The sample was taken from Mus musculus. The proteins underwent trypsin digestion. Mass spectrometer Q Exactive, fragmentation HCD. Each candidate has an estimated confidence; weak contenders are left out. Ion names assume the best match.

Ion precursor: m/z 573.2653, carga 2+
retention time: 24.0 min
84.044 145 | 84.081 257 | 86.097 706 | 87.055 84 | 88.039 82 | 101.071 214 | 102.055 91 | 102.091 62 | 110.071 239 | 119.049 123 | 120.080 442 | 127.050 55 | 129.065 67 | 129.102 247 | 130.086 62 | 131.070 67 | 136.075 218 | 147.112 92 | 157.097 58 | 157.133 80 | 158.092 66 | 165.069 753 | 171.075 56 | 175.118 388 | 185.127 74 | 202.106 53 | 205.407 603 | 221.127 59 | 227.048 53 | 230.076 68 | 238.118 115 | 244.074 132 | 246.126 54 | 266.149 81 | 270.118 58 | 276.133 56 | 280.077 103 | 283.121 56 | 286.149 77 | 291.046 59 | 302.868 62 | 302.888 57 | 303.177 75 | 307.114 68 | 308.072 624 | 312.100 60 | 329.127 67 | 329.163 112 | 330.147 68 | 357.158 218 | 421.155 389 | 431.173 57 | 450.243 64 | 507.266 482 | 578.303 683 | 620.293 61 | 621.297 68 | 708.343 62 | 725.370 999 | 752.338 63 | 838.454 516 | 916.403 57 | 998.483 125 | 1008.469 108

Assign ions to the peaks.
imm Q-NH3 84.044, imm L/I 86.097, imm Q 101.071, imm F 120.080, internal AG 129.065, y1-NH3 158.092, y1 175.118, b2-CH4SO 244.074, internal FQ 276.133, a2 280.077, y2-NH3 286.149, y2 303.177, b2 308.072, b3-CH4SO 357.158, b3 421.155, y3 450.243, y4 507.266, y5 578.303, y6-NH3 708.343, y6 725.370, y7 838.454, y8 998.483

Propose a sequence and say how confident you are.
{"M[Oxidation]C[Carbamidomethyl]LFAGFQR": 0.99}

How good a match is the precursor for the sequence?
Expected m/z 573.2652; deviation +0.2 ppm.